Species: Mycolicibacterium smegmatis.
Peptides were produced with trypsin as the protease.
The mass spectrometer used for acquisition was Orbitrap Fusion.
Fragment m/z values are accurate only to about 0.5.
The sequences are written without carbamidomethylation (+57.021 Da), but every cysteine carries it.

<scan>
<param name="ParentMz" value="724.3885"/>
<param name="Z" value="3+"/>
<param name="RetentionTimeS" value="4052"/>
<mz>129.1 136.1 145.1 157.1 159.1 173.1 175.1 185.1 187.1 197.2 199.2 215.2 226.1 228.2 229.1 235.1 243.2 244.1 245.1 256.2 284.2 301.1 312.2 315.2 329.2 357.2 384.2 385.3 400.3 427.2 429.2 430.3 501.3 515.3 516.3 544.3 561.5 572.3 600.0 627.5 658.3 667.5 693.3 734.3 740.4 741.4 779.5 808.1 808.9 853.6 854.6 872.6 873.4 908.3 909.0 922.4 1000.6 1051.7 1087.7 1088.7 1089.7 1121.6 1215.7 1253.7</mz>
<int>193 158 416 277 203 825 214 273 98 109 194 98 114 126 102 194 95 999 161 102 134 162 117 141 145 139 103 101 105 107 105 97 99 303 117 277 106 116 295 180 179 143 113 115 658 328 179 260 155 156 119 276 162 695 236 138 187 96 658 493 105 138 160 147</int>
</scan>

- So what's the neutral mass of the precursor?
  The m/z less the proton mass (1.00728), all multiplied by 3, is 2170.144 Da.

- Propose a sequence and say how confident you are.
  TAAIAEGGWVQPHLPKPWGR
Confidence in the match: almost certain

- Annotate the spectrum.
  175.1 is y1, 515.3 is y4, 740.4 is y6, 853.6 is y7, 1087.7 is y9, 544.3 is y9²⁺, 1215.7 is y10, 501.3 is y12³⁺, 779.5 is y13²⁺, 808.1 is y14²⁺, 872.6 is y15²⁺, 908.3 is y16²⁺, 173.1 is b2, 244.1 is b3, 357.2 is b4, 157.1 is y1-H2O, 226.1 is b3-H2O, 145.1 is a2, 329.2 is a4, 400.3 is y3-H2O or a5, 159.1 is imm W, 516.3 is y4 13C, 741.4 is y6 13C, 1088.7 is y9 13C

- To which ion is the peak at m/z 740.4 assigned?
  m/z 740.4 is labelled y6, which refers to the last 6 residues (PKPWGR), charge 1+.